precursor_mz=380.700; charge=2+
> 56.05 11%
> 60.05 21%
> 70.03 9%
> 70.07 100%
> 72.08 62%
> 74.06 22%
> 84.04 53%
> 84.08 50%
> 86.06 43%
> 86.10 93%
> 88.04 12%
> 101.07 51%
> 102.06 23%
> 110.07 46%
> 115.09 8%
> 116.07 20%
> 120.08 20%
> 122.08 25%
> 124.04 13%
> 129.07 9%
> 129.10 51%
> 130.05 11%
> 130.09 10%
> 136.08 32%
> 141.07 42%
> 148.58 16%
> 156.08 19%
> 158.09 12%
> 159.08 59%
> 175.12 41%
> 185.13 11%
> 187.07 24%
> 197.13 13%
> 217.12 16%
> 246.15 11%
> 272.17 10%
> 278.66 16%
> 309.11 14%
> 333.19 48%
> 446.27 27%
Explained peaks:
y1 +R	175.12
y2 +A	246.15
y3 +S	333.19
y4 +L	446.27
b2 +GE	187.07
y1-NH3	158.09
y5-H2O 2+	278.66
a2	159.08
imm. S	60.05
imm. E-H2O	84.04
imm. L/I	86.10
imm. Q	101.07
imm. E	102.06
Proposed sequence: GEQLSAR
Probability correct: 0.98
Modifications: none | Elemental formula: C30H53N11O12 | Calculated mass: 759.3875 Da | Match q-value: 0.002 | Precursor neutral mass: 759.385 Da | Termini: one end was not made by the enzyme | Residues whose order the peaks leave open: G1-E2

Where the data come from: Species: Aspergillus niger. The study asks whether a single Aspergillus niger colony adapts its molecular responses locally when different parts of it grow on spatially separated carbon substrates (glucose, wheat bran, sugar beet pulp). Colony sections were profiled by transcriptomics, proteomics and metabolomics; this dataset holds a proteomics run. Sample conditions: extract: tryptic peptides. The protein sample was treated with trypsin for digestion. The peptides were measured on Q Exactive.